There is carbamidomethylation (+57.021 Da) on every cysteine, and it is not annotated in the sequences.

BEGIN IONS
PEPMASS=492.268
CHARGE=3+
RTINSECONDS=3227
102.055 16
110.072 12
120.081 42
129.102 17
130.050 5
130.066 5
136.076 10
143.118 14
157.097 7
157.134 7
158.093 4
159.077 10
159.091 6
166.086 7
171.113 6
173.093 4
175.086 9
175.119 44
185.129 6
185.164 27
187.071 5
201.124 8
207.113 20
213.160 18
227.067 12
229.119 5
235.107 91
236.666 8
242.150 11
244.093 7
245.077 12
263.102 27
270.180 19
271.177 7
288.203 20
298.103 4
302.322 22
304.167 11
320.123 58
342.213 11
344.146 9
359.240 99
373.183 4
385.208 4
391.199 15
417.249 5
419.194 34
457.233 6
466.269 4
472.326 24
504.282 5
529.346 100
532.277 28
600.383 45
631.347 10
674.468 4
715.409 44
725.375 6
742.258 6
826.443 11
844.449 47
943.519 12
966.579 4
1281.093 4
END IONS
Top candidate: DFGVLVEDAGIALR (secure, 99%)
PTMs: none
Chemical formula: C66H107N17O21
Intensity explained: 87%
Bonds covered: 12 of 13
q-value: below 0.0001
Observed mass: 1473.782 Da
Order taken from the database: D1-F2
Explained peaks:
y1: 175.119
y2: 288.203
y3: 359.240
y4: 472.326
y4 2+: 236.666
y5: 529.346
y6: 600.383
y7: 715.409
y8: 844.449
y9: 943.519
b2: 263.102
b3: 320.123
b4: 419.194
b5: 532.277
b6: 631.347
y1-NH3: 158.093
y2-NH3: 271.177
y3-NH3: 342.213
y8-H2O: 826.443
a2: 235.107
a4: 391.199
a5: 504.282
int GV-CO: 129.102
int GI-CO: 143.118
int GV: 157.097
int IA-CO: 157.134
int DA-CO: 159.077
int GI: 171.113
int IA: 185.129
int VL-CO: 185.164
int DA: 187.071
int VE-CO: 201.124
int VL: 213.160
int ED-H2O: 227.067
int VE: 229.119
int AGI: 242.150
int DAG: 244.093
int ED: 245.077
int GVL: 270.180
int FGV: 304.167
int VED: 344.146
int FGVL: 417.249
imm E: 102.055
imm F: 120.081

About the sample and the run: Sample species: Giardia duodenalis assemblage B. The sample: strain: WBC6; material: trophozoites; genotype: wild type (untransfected); medium: modified TYI-S-33. Peptides were produced with trypsin as the protease. Setup: Q Exactive HF, HCD.